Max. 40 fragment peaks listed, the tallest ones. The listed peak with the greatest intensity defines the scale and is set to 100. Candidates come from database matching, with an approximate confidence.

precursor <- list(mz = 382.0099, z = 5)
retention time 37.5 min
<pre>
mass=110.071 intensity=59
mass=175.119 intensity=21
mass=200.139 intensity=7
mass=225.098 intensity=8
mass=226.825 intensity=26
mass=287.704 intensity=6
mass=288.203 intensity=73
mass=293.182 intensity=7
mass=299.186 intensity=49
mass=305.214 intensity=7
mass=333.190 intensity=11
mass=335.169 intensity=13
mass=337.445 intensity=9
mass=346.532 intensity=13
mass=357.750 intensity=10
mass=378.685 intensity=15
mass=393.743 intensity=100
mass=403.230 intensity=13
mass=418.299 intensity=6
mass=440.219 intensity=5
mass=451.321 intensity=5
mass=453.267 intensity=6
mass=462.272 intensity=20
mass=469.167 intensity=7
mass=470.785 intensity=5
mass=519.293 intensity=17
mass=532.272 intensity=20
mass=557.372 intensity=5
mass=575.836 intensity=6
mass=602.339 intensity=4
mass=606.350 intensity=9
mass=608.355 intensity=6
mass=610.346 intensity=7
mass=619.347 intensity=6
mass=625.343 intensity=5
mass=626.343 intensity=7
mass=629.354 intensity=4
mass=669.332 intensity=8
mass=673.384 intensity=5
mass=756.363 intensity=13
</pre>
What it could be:
1. (+304.21)-LRPDHNLSHEDIR | confident
Mods: a TMTpro tag on the N-terminus; Molecular formula: C75[13C]7H133N25[15N]2O25; Calculated mass: 1905.0141 Da; Share of listed intensity explained: 72%; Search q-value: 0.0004; Protein: AroE protein (aroE, Q6MMW5); Location: 251-263; Taxon: Bdellovibrio bacteriovorus; Precursor neutral mass: 1905.013 Da; Stretches of unproven order: P3-D4
Assigned peaks: {"110.071": "imm(H)", "175.119": "y1", "225.098": "int(SH)", "287.704": "b2^2", "288.203": "y2", "305.214": "tag ion", "335.169": "y5^2", "346.532": "b6^3", "378.685": "y6^2", "393.743": "b4^2", "403.230": "y3", "418.299": "b1", "453.267": "b5-18^2", "462.272": "b5^2", "469.167": "int(SHED)", "519.293": "b6^2", "532.272": "y4", "557.372": "b2-17", "575.836": "b7^2", "610.346": "b8-18^2", "619.347": "b8^2", "669.332": "y5", "756.363": "y6"}

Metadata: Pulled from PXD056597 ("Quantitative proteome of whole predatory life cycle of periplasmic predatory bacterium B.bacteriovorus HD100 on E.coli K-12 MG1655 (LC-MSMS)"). Species: Bdellovibrio bacteriovorus HD100. Sample conditions: strain: HD100 and K-12 MG1655; material: cell pellet; genotype: wild type; medium: Ca/HEPES buffer. Protease: trypsin. Instrument used: Orbitrap Fusion Lumos.